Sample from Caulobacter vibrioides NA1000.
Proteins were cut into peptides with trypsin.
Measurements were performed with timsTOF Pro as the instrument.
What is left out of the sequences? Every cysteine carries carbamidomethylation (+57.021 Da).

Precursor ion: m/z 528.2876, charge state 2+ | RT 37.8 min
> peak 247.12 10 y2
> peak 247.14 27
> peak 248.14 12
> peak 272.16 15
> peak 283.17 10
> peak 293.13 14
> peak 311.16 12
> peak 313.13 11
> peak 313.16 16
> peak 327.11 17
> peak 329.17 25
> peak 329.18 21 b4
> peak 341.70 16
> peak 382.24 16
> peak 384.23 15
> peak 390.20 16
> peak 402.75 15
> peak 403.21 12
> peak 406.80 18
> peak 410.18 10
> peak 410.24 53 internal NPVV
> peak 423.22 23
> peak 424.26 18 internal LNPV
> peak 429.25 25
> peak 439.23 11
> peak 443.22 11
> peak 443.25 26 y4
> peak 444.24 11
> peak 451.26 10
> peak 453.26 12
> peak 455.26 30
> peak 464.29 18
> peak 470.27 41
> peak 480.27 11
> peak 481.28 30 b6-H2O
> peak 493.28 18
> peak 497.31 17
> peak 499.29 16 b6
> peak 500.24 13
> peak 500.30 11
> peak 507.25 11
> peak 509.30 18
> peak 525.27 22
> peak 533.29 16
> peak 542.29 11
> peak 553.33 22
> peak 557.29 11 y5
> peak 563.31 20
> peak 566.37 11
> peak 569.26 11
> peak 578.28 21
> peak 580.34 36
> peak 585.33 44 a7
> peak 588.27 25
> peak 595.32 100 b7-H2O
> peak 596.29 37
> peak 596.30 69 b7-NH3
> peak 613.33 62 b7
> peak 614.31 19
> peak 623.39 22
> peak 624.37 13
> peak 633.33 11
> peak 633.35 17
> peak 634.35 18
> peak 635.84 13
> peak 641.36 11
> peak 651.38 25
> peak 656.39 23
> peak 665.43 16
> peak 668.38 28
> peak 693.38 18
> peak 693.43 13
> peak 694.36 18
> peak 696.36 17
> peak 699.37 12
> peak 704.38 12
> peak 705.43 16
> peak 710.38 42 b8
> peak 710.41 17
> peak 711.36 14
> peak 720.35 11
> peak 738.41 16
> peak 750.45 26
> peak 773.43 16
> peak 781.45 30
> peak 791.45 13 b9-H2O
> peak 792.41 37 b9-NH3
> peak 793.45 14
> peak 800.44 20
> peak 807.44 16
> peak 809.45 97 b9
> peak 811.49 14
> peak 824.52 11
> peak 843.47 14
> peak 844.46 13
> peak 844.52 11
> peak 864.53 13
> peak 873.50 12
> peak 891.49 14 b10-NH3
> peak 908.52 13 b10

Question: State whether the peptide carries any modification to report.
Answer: None.

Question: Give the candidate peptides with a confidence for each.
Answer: ASGLGLNPVVE (prob. 0.98)

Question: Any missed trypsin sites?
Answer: Zero missed sites.

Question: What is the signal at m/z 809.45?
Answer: It is b9 at m/z 809.45: the first 9 residues (ASGLGLNPV), charge 1+.